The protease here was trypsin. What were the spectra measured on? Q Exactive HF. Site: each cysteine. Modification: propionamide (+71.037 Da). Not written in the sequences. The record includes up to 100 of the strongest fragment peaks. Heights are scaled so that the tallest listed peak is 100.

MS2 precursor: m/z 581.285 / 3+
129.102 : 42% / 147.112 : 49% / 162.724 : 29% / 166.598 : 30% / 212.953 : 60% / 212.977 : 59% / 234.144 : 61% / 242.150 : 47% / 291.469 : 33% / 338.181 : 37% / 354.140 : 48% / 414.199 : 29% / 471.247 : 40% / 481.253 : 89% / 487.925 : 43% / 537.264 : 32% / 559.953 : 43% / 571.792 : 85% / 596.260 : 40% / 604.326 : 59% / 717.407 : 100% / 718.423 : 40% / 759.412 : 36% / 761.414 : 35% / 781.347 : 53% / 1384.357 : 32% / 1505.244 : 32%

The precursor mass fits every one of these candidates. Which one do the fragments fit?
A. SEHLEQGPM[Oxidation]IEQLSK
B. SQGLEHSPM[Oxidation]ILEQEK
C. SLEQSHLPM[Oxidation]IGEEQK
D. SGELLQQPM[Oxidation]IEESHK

A.

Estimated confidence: 99%
Assigned peaks: y1 147.112; y2 234.144; y5 604.326; y6 717.407; y8++ 481.253; b3 354.140; b5 596.260; b7 781.347; y1-H2O 129.102; p-CH4SO+++ 559.953